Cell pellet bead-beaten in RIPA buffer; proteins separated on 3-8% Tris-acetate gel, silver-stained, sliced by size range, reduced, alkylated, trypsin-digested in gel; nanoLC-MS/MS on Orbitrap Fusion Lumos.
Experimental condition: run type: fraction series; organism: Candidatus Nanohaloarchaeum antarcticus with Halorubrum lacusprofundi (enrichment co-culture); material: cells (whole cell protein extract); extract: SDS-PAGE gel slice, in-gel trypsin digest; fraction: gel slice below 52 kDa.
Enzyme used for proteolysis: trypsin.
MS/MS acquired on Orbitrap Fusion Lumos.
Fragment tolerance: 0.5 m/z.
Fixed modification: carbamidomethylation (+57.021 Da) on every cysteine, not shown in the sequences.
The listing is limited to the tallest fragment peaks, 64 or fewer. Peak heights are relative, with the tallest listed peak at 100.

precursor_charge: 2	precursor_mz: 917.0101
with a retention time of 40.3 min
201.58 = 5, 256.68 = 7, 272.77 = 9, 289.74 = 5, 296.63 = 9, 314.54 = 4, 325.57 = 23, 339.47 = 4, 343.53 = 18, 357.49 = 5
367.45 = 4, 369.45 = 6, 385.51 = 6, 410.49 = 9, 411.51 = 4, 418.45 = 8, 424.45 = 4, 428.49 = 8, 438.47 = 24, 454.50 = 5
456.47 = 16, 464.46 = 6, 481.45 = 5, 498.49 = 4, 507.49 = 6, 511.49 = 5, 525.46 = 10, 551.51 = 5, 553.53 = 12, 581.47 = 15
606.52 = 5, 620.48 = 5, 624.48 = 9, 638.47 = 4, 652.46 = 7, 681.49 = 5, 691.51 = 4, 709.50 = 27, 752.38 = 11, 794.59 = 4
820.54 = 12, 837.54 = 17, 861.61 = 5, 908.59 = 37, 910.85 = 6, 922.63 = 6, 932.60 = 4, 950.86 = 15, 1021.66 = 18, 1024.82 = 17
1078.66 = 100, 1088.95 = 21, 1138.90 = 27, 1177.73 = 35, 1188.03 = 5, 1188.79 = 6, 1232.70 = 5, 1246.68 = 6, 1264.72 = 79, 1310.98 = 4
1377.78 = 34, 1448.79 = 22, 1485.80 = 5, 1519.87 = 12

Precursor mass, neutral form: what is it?
M = (m/z − 1.00728) × 2 = 1832.006 Da.

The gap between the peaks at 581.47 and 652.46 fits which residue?
The distance between the peaks is 70.99, which fits the residue mass of alanine (A), 71.04.

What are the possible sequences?
  ISIAALSVGLAQGAYEAAK (prob. 99%)

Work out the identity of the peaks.
y4	418.45
y5	581.47
y6	652.46
y7	709.50
y8	837.54
y9	908.59
y10	1021.66
y10^2+	511.49
y11	1078.66
y12	1177.73
y13	1264.72
y14	1377.78
y15	1448.79
y16	1519.87
b5	456.47
y7-H2O	691.51
y8-NH3	820.54
y13-H2O	1246.68
b4-H2O	367.45
b5-H2O	438.47
b6-H2O	551.51
b7-H2O	638.47
b9-H2O	794.59
a4	357.49
a5	428.49

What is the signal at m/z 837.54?
The signal at m/z 837.54 is annotated y8: the last 8 residues (QGAYEAAK), charge 1+.

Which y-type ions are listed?
y4, y5, y6, y7, y8, y9, y10, y11, y12, y13, y14, y15 and y16.

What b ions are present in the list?
b5.